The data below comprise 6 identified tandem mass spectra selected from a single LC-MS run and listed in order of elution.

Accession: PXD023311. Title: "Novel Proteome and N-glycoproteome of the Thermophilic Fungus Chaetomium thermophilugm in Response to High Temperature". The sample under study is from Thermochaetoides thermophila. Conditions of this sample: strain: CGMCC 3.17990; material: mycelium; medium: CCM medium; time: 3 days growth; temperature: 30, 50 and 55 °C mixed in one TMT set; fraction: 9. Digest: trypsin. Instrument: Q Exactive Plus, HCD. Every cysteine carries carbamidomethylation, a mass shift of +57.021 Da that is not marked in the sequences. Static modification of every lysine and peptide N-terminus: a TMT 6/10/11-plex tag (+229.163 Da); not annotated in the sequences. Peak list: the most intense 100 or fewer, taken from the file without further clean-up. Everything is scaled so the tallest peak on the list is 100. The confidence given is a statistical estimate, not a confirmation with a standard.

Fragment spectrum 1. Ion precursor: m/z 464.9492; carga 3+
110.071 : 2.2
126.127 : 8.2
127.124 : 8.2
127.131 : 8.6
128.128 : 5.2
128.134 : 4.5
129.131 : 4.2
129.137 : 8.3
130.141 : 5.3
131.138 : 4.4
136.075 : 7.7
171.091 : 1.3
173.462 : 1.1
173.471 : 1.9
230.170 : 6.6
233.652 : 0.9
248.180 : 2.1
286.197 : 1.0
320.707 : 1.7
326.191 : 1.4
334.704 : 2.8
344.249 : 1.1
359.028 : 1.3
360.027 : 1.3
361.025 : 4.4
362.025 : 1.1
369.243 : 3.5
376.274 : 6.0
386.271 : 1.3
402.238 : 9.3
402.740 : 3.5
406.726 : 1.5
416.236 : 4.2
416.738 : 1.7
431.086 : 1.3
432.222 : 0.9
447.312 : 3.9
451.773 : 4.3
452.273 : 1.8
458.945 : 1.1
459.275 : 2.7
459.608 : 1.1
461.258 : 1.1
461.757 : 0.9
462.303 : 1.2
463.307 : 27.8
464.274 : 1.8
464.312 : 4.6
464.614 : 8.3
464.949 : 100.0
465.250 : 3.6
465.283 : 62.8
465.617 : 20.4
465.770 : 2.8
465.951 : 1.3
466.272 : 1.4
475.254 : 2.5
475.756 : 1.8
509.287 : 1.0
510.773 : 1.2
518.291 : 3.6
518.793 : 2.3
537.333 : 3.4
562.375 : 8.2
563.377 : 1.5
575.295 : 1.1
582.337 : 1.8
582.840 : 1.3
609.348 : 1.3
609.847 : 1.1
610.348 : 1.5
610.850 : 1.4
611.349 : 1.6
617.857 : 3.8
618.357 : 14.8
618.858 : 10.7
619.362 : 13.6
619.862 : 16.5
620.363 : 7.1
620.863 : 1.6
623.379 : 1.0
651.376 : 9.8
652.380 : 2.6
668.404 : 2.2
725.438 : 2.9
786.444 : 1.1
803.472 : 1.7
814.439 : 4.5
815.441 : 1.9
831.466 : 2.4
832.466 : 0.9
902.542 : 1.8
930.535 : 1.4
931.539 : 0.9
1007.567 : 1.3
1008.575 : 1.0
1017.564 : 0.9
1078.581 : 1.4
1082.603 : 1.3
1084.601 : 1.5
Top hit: RPANYVSK
Match confidence: 0.99
Modified residues: only the fixed ones
Calculated monoisotopic mass: 1391.8291 Da
Intensity explained: 68%
Bonds covered: 5 of 7
From protein: Pyrimidine-specific carbamoyl phosphate synthase-aspartate carbamoyl transferase (CTHT_0032600, G0S583)
Species: Chaetomium thermophilum
Neutral mass: 1391.826 Da
What each peak is:
reporter ion: 126.127
reporter ion: 127.124
reporter ion: 127.131
reporter ion: 128.128
reporter ion: 128.134
reporter ion: 129.131
reporter ion: 129.137
reporter ion: 130.141
reporter ion: 131.138
immonium Y: 136.075
whole tag: 230.170
b2-NH3²⁺: 233.652
b4-NH3²⁺: 326.191
b4²⁺: 334.704
y1: 376.274
b1: 386.271
b5²⁺: 416.236
b5²⁺ iso1: 416.738
precursor-H2O³⁺: 458.945
precursor-NH3³⁺: 459.275
precursor-NH3³⁺ iso1: 459.608
y2: 463.307
y2 iso1: 464.312
precursor³⁺: 464.949
precursor³⁺ iso1: 465.283
precursor³⁺ iso2: 465.617
precursor³⁺ iso3: 465.951
b7²⁺: 509.287
b3-NH3: 537.333
y3: 562.375
y3 iso1: 563.377
b4-NH3: 651.376
b4-NH3 iso1: 652.380
b4: 668.404
y4: 725.438
a5: 803.472
b5-NH3: 814.439
b5-NH3 iso1: 815.441
b5: 831.466
b5 iso1: 832.466
a6: 902.542
b6: 930.535
b6 iso1: 931.539
y7: 1007.567
y7 iso1: 1008.575
b7: 1017.564

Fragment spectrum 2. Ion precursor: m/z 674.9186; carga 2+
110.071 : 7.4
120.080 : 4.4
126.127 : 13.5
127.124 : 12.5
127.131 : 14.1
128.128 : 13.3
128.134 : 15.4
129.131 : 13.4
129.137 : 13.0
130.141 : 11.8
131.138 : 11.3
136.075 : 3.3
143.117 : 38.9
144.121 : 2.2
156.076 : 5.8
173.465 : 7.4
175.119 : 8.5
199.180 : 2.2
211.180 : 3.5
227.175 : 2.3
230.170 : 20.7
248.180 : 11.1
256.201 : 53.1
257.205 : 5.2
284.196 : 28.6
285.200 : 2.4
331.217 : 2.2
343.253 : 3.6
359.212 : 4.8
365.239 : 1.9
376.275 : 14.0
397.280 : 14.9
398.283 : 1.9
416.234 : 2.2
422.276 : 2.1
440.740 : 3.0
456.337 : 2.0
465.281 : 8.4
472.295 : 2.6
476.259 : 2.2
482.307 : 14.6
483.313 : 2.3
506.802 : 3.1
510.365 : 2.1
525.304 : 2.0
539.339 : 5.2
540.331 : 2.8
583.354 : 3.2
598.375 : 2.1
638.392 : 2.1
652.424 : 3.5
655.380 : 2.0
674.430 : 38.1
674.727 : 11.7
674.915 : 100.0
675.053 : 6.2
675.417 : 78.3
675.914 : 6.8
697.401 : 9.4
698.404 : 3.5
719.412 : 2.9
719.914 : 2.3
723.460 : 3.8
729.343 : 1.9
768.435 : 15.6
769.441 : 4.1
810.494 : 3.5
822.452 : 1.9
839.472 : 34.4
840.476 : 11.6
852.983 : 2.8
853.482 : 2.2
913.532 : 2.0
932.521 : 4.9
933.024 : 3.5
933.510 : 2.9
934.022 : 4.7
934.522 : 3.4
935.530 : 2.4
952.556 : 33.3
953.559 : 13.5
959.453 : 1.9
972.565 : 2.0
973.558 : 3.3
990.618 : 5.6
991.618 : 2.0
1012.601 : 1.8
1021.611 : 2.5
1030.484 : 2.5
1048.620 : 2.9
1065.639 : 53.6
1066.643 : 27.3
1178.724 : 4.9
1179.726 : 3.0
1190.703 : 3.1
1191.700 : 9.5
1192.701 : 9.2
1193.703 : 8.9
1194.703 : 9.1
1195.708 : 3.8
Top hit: EGPLALYK
Match confidence: 0.90
Modified residues: only the fixed ones
Calculated monoisotopic mass: 1347.8168 Da
Intensity explained: 39%
Bonds covered: 6 of 7
From protein: Putative mitochondrial succinate-fumarate transporter protein (CTHT_0021790, G0S3M5)
Species: Chaetomium thermophilum
Neutral mass: 1347.823 Da
What each peak is:
reporter ion: 126.127
reporter ion: 127.124
reporter ion: 127.131
reporter ion: 128.128
reporter ion: 128.134
reporter ion: 129.131
reporter ion: 129.137
reporter ion: 130.141
reporter ion: 131.138
immonium Y: 136.075
whole tag: 230.170
a1: 331.217
b1: 359.212
y1: 376.275
b2: 416.234
y2: 539.339
y3: 652.424
precursor²⁺: 674.915
precursor²⁺ iso1: 675.417
precursor²⁺ iso2: 675.914
b5: 697.401
b5 iso1: 698.404
y4: 723.460
b6: 810.494
b7: 973.558
y7: 990.618
y7 iso1: 991.618

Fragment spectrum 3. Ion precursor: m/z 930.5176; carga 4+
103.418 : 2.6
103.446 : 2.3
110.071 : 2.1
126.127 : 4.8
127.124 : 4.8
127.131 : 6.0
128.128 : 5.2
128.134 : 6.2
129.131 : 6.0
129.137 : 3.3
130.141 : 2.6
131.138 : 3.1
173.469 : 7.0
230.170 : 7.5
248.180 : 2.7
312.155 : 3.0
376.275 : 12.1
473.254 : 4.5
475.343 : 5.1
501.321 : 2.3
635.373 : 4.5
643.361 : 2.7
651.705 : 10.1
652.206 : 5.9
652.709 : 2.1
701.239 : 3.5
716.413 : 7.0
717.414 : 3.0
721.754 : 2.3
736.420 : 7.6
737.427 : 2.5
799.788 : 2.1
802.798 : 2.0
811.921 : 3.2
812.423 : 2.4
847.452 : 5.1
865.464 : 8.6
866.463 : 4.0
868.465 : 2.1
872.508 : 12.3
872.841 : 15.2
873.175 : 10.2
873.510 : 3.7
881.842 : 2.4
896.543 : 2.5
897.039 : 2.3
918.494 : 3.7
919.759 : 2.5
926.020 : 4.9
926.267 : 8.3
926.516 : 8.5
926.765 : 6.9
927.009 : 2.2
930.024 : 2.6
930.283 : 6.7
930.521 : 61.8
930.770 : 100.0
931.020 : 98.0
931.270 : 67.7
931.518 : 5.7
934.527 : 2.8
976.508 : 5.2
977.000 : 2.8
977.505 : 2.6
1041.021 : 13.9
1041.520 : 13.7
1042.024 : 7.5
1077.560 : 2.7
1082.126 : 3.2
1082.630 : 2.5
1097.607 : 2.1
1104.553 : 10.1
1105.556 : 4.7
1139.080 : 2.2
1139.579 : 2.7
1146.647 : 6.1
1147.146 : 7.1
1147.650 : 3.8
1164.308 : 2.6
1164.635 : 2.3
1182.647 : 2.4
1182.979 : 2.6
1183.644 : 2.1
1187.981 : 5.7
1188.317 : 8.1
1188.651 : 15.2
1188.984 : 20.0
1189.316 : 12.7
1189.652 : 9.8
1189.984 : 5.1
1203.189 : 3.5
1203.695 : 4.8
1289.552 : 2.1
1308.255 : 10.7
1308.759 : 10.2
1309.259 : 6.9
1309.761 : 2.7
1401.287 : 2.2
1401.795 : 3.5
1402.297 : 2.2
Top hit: SLATNMAGEPLIEEEIKKGGEEETVK
Match confidence: 0.99
Modified residues: only the fixed ones
Calculated monoisotopic mass: 3718.0522 Da
Intensity explained: 71%
Bonds covered: 12 of 25
From protein: Altered inheritance of mitochondria protein 21 (CTHT_0042770, G0SAM1)
Species: Chaetomium thermophilum
Neutral mass: 3718.041 Da
What each peak is:
reporter ion: 126.127
reporter ion: 127.124
reporter ion: 127.131
reporter ion: 128.128
reporter ion: 128.134
reporter ion: 129.131
reporter ion: 129.137
reporter ion: 130.141
reporter ion: 131.138
whole tag: 230.170
y1: 376.275
y6-H2O²⁺: 473.254
y2: 475.343
b3: 501.321
b5: 716.413
b5 iso1: 717.414
y13³⁺: 721.754
b6: 847.452
y17³⁺: 872.508
y17³⁺ iso1: 872.841
y17³⁺ iso2: 873.175
y17³⁺ iso3: 873.510
y10²⁺: 896.543
y10²⁺ iso1: 897.039
b7: 918.494
precursor-H2O⁴⁺: 926.020
precursor-NH3⁴⁺: 926.267
precursor-NH3⁴⁺ iso1: 926.516
precursor-NH3⁴⁺ iso2: 926.765
precursor-NH3⁴⁺ iso3: 927.009
precursor⁴⁺: 930.521
precursor⁴⁺ iso1: 930.770
precursor⁴⁺ iso2: 931.020
precursor⁴⁺ iso3: 931.270
y19³⁺: 934.527
y8: 1077.560
y13²⁺: 1082.126
y13²⁺ iso1: 1082.630
b9: 1104.553
b9 iso1: 1105.556
y14²⁺: 1146.647
y14²⁺ iso1: 1147.146
y14²⁺ iso2: 1147.650
y15²⁺: 1203.189
y15²⁺ iso1: 1203.695
y17²⁺: 1308.255
y17²⁺ iso1: 1308.759
y17²⁺ iso2: 1309.259
y17²⁺ iso3: 1309.761
y19²⁺: 1401.287
y19²⁺ iso1: 1401.795
y19²⁺ iso2: 1402.297

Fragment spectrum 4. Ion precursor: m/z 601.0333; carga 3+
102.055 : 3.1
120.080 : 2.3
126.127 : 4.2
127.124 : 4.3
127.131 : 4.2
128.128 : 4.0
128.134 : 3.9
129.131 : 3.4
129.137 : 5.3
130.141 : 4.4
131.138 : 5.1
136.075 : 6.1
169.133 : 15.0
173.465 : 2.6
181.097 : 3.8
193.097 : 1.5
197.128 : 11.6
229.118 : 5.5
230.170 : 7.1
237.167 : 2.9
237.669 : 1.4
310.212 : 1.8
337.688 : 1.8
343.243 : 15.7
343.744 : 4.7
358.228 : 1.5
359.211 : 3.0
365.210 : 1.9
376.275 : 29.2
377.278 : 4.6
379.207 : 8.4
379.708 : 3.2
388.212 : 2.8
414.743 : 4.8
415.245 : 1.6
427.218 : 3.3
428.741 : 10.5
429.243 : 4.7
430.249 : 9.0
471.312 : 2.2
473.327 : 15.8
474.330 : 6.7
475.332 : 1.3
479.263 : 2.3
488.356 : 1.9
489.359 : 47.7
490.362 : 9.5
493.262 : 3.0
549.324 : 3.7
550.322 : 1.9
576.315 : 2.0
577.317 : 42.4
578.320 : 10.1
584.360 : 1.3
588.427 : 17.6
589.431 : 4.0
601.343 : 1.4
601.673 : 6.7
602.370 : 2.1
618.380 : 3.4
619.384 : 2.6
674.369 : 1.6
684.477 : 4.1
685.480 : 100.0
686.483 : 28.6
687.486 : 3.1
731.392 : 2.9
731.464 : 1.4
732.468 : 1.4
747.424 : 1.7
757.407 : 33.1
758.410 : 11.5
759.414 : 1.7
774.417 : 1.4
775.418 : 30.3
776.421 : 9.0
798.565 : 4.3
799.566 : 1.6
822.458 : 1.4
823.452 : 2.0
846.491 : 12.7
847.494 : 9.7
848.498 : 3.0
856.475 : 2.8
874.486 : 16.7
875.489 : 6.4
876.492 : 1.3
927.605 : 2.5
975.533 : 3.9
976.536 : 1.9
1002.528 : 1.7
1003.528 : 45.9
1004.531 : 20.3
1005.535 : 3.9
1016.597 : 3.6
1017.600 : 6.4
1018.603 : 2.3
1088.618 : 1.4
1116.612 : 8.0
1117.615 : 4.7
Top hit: EAFPTVELPVIK
Match confidence: 0.99
Modified residues: only the fixed ones
Calculated monoisotopic mass: 1800.0803 Da
Intensity explained: 82%
Bonds covered: 11 of 11
From protein: Cyclin dependent-like protein (CTHT_0002560, G0RZD3)
Species: Chaetomium thermophilum
Neutral mass: 1800.078 Da
What each peak is:
immonium E: 102.055
immonium F: 120.080
reporter ion: 126.127
reporter ion: 127.124
reporter ion: 127.131
reporter ion: 128.128
reporter ion: 128.134
reporter ion: 129.131
reporter ion: 129.137
reporter ion: 130.141
reporter ion: 131.138
int. PV-CO: 169.133
int. PV: 197.128
int. VE: 229.118
whole tag: 230.170
int. LPV: 310.212
y4²⁺: 343.243
y4²⁺ iso1: 343.744
b1: 359.211
y1: 376.275
y1 iso1: 377.278
int. PTVE: 427.218
b2: 430.249
y2: 489.359
y2 iso1: 490.362
a3: 549.324
a3 iso1: 550.322
b3: 577.317
b3 iso1: 578.320
y3: 588.427
y3 iso1: 589.431
b4: 674.369
y4: 685.480
y4 iso1: 686.483
y4 iso2: 687.486
a5: 747.424
b5-H2O: 757.407
b5-H2O iso1: 758.410
b5-H2O iso2: 759.414
b5: 775.418
b5 iso1: 776.421
y5: 798.565
y5 iso1: 799.566
a6: 846.491
a6 iso1: 847.494
a6 iso2: 848.498
b6-H2O: 856.475
b6: 874.486
b6 iso1: 875.489
b6 iso2: 876.492
y6: 927.605
a7: 975.533
a7 iso1: 976.536
b7: 1003.528
b7 iso1: 1004.531
b7 iso2: 1005.535
a8: 1088.618
b8: 1116.612
b8 iso1: 1117.615

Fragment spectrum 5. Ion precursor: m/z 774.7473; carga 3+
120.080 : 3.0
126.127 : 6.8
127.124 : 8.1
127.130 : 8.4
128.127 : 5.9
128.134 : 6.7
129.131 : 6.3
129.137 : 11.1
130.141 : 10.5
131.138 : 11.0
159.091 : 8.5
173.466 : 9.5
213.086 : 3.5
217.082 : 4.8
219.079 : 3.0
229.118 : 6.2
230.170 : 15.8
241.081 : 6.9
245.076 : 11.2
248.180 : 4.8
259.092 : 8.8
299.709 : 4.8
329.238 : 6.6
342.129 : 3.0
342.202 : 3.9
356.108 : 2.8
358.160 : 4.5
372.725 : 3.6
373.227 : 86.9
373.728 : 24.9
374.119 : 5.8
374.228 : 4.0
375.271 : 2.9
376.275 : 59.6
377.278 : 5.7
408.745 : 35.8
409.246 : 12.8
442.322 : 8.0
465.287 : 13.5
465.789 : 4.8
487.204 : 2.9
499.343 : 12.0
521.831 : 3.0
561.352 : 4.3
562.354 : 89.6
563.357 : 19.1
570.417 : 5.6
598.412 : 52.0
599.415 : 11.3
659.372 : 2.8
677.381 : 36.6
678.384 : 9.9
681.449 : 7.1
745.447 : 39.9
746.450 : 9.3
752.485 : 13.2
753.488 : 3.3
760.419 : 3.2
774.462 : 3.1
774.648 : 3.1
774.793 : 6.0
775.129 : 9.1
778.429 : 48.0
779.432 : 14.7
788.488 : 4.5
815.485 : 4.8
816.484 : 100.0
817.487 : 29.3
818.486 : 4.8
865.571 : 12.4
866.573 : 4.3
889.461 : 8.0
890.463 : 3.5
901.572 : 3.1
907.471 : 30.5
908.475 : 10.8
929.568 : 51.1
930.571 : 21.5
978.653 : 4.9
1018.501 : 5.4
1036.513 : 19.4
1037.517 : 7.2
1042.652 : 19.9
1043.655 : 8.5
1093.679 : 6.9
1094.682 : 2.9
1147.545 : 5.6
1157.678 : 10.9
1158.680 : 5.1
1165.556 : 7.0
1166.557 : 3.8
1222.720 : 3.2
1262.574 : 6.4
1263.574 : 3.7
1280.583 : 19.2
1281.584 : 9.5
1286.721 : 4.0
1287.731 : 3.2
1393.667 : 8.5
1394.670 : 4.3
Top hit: VLGVM[+15.9949]ALLDEEETDWK
Match confidence: 0.99
Modified residues: oxidation on M5
Calculated monoisotopic mass: 2321.2230 Da
Intensity explained: 81%
Bonds covered: 15 of 15
From protein: Inorganic pyrophosphatase (CTHT_0054290, G0SBP3)
Species: Chaetomium thermophilum
Neutral mass: 2321.220 Da
What each peak is:
reporter ion: 126.127
reporter ion: 127.124
reporter ion: 127.130
reporter ion: 128.127
reporter ion: 128.134
reporter ion: 129.131
reporter ion: 129.137
reporter ion: 130.141
reporter ion: 131.138
immonium W: 159.091
int. TD: 217.082
int. M[+15.9949]A: 219.079
int. LD: 229.118
whole tag: 230.170
int. EE-H2O: 241.081
int. DE: 245.076
int. EE: 259.092
b1: 329.238
int. LLD: 342.202
int. DEE-H2O: 356.108
int. LDE: 358.160
int. DEE: 374.119
y1: 376.275
y1 iso1: 377.278
b2: 442.322
int. LDEE: 487.204
b3: 499.343
y2: 562.354
y2 iso1: 563.357
a4: 570.417
b4: 598.412
b4 iso1: 599.415
y3-H2O: 659.372
y3: 677.381
y3 iso1: 678.384
b5-CH4SO: 681.449
b5: 745.447
b5 iso1: 746.450
b6-CH4SO: 752.485
b6-CH4SO iso1: 753.488
y4-H2O: 760.419
y4: 778.429
y4 iso1: 779.432
a6: 788.488
b6: 816.484
b6 iso1: 817.487
b6 iso2: 818.486
b7-CH4SO: 865.571
b7-CH4SO iso1: 866.573
y5-H2O: 889.461
y5-H2O iso1: 890.463
a7: 901.572
y5: 907.471
y5 iso1: 908.475
b7: 929.568
b7 iso1: 930.571
b8-CH4SO: 978.653
y6-H2O: 1018.501
y6: 1036.513
y6 iso1: 1037.517
b8: 1042.652
b8 iso1: 1043.655
b9-CH4SO: 1093.679
b9-CH4SO iso1: 1094.682
y7-H2O: 1147.545
b9: 1157.678
b9 iso1: 1158.680
y7: 1165.556
y7 iso1: 1166.557
b10-CH4SO: 1222.720
y8-H2O: 1262.574
y8-H2O iso1: 1263.574
y8: 1280.583
y8 iso1: 1281.584
b10: 1286.721
b10 iso1: 1287.731
y9: 1393.667
y9 iso1: 1394.670

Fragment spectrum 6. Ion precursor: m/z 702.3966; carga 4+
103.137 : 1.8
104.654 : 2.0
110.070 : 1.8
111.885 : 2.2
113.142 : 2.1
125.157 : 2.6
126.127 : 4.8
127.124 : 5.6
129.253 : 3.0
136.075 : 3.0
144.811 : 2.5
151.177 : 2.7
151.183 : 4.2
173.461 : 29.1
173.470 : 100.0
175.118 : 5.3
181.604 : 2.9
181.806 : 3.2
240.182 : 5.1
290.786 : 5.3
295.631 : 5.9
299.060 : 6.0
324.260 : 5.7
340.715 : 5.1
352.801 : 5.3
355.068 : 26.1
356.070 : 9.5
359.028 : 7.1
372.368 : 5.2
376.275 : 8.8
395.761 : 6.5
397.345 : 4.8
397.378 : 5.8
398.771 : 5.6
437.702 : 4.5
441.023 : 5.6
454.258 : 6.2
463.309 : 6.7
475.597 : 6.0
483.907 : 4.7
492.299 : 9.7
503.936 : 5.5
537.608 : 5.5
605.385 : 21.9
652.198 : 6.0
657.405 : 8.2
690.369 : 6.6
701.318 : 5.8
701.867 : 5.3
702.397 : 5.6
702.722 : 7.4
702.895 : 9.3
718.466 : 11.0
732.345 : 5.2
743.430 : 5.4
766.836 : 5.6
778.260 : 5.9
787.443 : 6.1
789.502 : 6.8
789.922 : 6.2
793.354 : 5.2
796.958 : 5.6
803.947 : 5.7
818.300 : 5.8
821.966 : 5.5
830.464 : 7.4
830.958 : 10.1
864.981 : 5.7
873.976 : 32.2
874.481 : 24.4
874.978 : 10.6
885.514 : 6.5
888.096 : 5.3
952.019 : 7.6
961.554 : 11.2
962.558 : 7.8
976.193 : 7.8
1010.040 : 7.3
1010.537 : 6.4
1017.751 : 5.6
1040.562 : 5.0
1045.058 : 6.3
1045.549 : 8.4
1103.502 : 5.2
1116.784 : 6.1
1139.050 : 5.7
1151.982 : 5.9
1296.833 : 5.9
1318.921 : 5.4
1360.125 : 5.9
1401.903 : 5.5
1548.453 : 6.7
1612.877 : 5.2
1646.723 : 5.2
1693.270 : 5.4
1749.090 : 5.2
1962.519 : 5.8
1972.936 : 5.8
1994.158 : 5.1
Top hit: VYIIADGVSSSNKEEVGIALQR
Match confidence: 0.99
Modified residues: only the fixed ones
Calculated monoisotopic mass: 2805.5642 Da
Intensity explained: 28%
Bonds covered: 12 of 21
From protein: Isochorismatase-like domain-containing protein (CTHT_0024050, G0S546)
Species: Chaetomium thermophilum
Neutral mass: 2805.557 Da
What each peak is:
reporter ion: 126.127
reporter ion: 127.124
immonium Y: 136.075
y1: 175.118
b2: 492.299
b3: 605.385
y6: 657.405
precursor⁴⁺: 702.397
b4: 718.466
y11²⁺: 743.430
b5: 789.502
y13²⁺: 830.464
y13²⁺ iso1: 830.958
y14-H2O²⁺: 864.981
y14²⁺: 873.976
y14²⁺ iso1: 874.481
y14²⁺ iso2: 874.978
y8: 885.514
y16²⁺: 952.019
b7: 961.554
b7 iso1: 962.558
y18²⁺: 1045.058